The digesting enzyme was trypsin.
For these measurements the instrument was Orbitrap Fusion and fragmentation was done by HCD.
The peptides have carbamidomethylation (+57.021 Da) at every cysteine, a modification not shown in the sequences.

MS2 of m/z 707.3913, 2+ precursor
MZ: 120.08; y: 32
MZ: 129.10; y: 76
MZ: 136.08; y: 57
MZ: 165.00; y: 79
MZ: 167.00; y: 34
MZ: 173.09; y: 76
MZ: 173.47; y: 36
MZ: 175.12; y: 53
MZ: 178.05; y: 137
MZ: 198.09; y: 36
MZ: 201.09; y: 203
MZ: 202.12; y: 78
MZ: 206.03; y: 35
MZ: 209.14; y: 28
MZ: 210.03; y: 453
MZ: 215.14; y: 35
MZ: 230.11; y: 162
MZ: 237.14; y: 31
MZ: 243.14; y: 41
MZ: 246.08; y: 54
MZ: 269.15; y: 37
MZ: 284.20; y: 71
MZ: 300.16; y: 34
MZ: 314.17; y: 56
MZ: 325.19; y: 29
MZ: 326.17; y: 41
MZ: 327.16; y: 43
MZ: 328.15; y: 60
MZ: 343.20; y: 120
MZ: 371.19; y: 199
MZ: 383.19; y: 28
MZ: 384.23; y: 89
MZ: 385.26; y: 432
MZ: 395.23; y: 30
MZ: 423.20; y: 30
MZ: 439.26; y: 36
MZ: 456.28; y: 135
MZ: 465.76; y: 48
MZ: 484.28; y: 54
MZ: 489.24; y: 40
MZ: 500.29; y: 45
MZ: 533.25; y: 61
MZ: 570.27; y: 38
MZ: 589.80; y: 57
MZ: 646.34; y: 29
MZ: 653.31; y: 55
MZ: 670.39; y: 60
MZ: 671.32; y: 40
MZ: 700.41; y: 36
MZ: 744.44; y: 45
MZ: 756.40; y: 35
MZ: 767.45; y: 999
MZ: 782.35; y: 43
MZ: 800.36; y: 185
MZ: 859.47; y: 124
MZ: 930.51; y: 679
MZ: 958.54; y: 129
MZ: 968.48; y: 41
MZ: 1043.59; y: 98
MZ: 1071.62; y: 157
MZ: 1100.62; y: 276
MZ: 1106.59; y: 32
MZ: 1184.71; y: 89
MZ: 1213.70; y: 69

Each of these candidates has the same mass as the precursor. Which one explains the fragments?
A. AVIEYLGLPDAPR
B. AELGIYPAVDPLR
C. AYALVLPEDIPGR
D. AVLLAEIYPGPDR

Chosen: B (AELGIYPAVDPLR).

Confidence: firm
Ion assignments: 136.08 immonium Y, 173.09 a2, 175.12 y1, 201.09 b2, 215.14 int. EL-CO, 243.14 int. EL, 284.20 int. LGI, 300.16 int. ELG, 314.17 b3, 326.17 int. DPL, 343.20 a4, 371.19 b4, 383.19 int. PAVD, 384.23 y7++, 385.26 y3, 456.28 a5, 465.76 y8++, 484.28 b5, 500.29 y4, 670.39 y6, 767.45 y7, 930.51 y8, 1043.59 y9, 1100.62 y10, 1213.70 y11